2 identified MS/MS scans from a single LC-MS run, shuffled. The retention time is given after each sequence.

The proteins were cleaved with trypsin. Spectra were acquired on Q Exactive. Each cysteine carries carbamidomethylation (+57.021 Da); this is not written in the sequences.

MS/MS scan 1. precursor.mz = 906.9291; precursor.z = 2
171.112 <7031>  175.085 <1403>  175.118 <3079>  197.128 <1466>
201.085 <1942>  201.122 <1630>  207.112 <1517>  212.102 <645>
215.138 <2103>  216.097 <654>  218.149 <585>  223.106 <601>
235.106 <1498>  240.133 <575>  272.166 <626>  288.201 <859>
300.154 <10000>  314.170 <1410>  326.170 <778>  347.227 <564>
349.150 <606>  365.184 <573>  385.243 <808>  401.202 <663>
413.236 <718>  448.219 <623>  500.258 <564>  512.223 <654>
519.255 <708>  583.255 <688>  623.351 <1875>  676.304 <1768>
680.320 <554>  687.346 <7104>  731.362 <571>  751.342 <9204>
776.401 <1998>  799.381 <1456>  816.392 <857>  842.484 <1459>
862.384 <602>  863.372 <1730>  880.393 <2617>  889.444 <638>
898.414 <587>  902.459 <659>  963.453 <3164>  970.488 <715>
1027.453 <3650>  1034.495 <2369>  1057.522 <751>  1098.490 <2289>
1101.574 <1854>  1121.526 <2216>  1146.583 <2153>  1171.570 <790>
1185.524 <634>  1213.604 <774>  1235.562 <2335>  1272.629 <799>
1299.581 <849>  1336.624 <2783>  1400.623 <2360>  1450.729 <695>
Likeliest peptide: VAEITNSAFEPASMM(ox)AK (0.95)
Identified fragments: 171.112 -> b2, 197.128 -> int. IT-H2O, 201.085 -> int. AE, 201.122 -> y2-NH3, 215.138 -> int. IT, 216.097 -> int. TN, 218.149 -> y2, 300.154 -> b3, 314.170 -> int. AEI, 365.184 -> y3, 385.243 -> a4, 413.236 -> b4, 519.255 -> y5-CH4SO, 583.255 -> y5, 687.346 -> y7-CH4SO, 751.342 -> y7, 816.392 -> y8-CH4SO, 862.384 -> y8-H2O, 880.393 -> y8, 898.414 -> parent-NH3++, 963.453 -> y9-CH4SO, 1027.453 -> y9, 1034.495 -> y10-CH4SO, 1098.490 -> y10, 1121.526 -> y11-CH4SO, 1185.524 -> y11, 1235.562 -> y12-CH4SO, 1299.581 -> y12, 1400.623 -> y13
tR = 67.9 min

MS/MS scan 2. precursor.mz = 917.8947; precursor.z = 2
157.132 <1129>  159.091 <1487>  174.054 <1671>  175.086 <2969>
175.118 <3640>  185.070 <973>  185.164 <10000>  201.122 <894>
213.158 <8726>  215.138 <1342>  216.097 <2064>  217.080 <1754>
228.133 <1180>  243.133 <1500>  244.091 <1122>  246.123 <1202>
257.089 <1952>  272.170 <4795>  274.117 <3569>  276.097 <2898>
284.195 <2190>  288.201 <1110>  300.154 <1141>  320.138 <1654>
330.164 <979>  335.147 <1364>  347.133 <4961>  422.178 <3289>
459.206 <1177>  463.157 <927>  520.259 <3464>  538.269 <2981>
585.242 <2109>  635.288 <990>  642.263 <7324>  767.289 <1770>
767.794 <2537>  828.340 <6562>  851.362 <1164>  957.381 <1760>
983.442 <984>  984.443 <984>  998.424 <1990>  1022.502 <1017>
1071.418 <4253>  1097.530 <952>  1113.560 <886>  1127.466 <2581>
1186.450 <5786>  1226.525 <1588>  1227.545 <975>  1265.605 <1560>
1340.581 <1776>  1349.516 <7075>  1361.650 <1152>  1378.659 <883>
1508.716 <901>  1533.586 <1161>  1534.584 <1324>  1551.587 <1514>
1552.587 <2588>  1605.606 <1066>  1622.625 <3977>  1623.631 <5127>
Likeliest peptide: LVAW(ox)YDNEWGYSCR (0.90)
Identified fragments: 159.091 -> imm. W, 175.118 -> y1, 185.164 -> a2, 213.158 -> b2, 216.097 -> int. NE-CO, 244.091 -> int. NE, 246.123 -> int. AW(ox)-CO, 274.117 -> int. AW(ox), 284.195 -> b3, 335.147 -> y2, 422.178 -> y3, 585.242 -> y4, 642.263 -> y5, 767.289 -> y11-H2O++, 767.794 -> y11-H2O++ isotope, 828.340 -> y6, 957.381 -> y7, 1071.418 -> y8, 1186.450 -> y9, 1349.516 -> y10, 1533.586 -> y11-H2O, 1534.584 -> y11-H2O isotope, 1551.587 -> y11, 1552.587 -> y11 isotope, 1605.606 -> y12-NH3, 1622.625 -> y12, 1623.631 -> y12 isotope
tR = 101.4 min